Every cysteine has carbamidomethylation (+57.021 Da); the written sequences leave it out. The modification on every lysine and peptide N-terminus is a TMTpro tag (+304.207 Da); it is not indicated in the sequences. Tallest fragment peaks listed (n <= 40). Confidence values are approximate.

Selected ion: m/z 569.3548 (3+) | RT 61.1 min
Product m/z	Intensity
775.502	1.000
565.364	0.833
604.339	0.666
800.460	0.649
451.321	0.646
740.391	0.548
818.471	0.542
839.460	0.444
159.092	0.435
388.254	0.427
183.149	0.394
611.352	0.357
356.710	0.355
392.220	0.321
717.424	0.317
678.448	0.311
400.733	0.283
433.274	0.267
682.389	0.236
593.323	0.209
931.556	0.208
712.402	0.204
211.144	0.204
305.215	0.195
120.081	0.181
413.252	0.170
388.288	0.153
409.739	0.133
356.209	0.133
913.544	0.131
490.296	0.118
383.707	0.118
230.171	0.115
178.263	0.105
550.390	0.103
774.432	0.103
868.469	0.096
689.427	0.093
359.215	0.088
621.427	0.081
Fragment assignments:
y1 +K	451.321
y2 +N	565.364
y3 +L	678.448
y4 +P	775.502
y4++	388.254
b1 +Q	433.274
b2 +G	490.296
b3 +N	604.339
b4 +L	717.424
b5 +T	818.471
b6 +L	931.556
b5-H2O	800.460
b6-H2O	913.544
a4	689.427
int. LP-CO	183.149
int. LP	211.144
intact tag	305.215
Leading candidate: QGNLTLPLNK
Match confidence: confident
Modifications: only the fixed ones; Formula: C64[13C]14H134N16[15N]4O21; Theoretical neutral mass: 1705.0384 Da; Error: +2.5 ppm; Intensity explained: 58%; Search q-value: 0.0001; Protein's organism: Mus musculus
Apparently also in the isolation window: SSGGFVWACK (3+, m/z 569.64): b4 593.323, y2 611.352, y3 682.389, b5 740.391, b6 839.460, y4 868.469

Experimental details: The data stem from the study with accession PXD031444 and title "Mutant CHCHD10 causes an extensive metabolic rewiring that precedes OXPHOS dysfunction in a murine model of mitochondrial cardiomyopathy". Sample species: Mus musculus. The sample: material: heart. Digest: trypsin. Measured on Orbitrap Fusion Lumos (HCD).